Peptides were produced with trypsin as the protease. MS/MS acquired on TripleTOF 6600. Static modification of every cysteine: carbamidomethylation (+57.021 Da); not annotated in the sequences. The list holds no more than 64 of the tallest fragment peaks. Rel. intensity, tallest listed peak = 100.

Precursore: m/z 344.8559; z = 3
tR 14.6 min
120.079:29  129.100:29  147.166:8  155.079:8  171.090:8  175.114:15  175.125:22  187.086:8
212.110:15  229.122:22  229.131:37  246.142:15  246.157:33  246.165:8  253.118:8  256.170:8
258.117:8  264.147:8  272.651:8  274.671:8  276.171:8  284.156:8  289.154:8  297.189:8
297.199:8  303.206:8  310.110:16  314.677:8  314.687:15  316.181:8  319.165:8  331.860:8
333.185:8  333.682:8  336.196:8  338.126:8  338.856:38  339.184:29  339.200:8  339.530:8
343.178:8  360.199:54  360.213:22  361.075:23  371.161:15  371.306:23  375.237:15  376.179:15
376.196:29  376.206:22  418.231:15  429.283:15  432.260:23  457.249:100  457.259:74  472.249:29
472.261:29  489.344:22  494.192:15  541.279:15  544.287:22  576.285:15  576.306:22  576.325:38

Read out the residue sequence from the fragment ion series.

The 3+ precursor at m/z 344.8559 corresponds to a neutral mass of 1031.546 Da.

The y ladder begins at 19.018 (water plus a proton) and is read from the C-terminus:
y1 175.114: +156.096 = R
y2 246.157: +71.043 = A
y3 360.199: +114.042 = N
y4 457.249: +97.050 = P
y5 544.287: +87.038 = S
Beyond the last y ion, up to the whole peptide (MH+): 488.27 = a gap of unknown composition

From the N-terminus, the b series, with one proton (1.007) as its origin:
b2 276.171: +275.164 = tentatively F + K, order unknown
b3 375.237: +99.066 = V
b5 576.306: +201.069 = tentatively N + S, order unknown

Across the two ladders, b 375.237 to the complement of y 544.287: 114.04 = N

Together the steps give [275.164]VNSPNAR, with each open stretch written as its mass.

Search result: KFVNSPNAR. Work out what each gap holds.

The gap of 275.164 is KF, calculated 275.163.
Peptide mass: 1031.551 Da (calculated).

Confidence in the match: 90%
Identified fragments:
  175.114 y1
  246.157 y2
  360.199 y3
  457.249 y4
  229.131 y4^2
  544.287 y5
  272.651 y5^2
  276.171 b2
  375.237 b3
  576.306 b5
  343.178 y3-NH3
  472.261 b4-NH3
  338.856 prec-H2O^3
  339.184 prec-NH3^3
  120.079 imm(F)